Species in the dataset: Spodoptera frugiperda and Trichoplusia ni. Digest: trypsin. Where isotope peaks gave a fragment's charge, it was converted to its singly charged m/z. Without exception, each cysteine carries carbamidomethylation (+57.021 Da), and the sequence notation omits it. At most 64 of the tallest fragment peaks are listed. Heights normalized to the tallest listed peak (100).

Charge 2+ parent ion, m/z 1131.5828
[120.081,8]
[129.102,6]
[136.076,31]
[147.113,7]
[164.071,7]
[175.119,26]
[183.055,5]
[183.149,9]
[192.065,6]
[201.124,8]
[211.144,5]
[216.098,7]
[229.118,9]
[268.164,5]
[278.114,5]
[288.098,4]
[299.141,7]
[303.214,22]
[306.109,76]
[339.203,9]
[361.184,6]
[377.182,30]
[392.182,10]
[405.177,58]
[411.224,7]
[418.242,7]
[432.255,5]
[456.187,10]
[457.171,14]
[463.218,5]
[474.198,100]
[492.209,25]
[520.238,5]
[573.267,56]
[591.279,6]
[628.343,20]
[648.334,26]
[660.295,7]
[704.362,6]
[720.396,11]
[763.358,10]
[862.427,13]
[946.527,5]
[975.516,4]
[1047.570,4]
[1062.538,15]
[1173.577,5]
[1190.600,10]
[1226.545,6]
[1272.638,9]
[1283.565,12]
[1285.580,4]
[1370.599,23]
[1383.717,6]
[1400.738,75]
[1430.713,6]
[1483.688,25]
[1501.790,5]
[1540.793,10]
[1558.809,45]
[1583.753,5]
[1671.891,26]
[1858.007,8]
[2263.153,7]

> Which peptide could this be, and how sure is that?
1. [Formyl]-YNVSVLGTPIQSIVDTEDRK [90%]

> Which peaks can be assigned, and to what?
147.113 (y1) | 303.214 (y2) | 418.242 (y3) | 648.334 (y5) | 763.358 (y6) | 975.516 (y8) | 1062.538 (y9) | 1190.600 (y10) | 1501.790 (y13) | 1558.809 (y14) | 1671.891 (y15) | 1858.007 (y17) | 192.065 (b1) | 306.109 (b2) | 405.177 (b3) | 492.209 (b4) | 591.279 (b5) | 704.362 (b6) | 862.427 (b8) | 1400.738 (b13) | 129.102 (y1-H2O) | 1173.577 (y10-NH3) | 1540.793 (y14-H2O) | 288.098 (b2-H2O) | 474.198 (b4-H2O) | 573.267 (b5-H2O) | 1383.717 (b13-NH3) | 164.071 (a1) | 278.114 (a2) | 377.182 (a3) | 183.149 (int(PI-CO)) | 201.124 (int(SI)) | 211.144 (int(PI)) | 216.098 (int(QS)) | 339.203 (int(PIQ)) | 136.076 (imm. Y)

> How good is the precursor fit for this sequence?
A theoretical m/z of 1131.5842 puts the error at -1.3 ppm.

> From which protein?
Beta-galactosidase (SFRICE_014378, A0A2H1WN59, Spodoptera frugiperda), residues 1203 to 1222; it is shared, with other genes numbering 2.

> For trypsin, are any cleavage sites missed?
1 missed, following R19.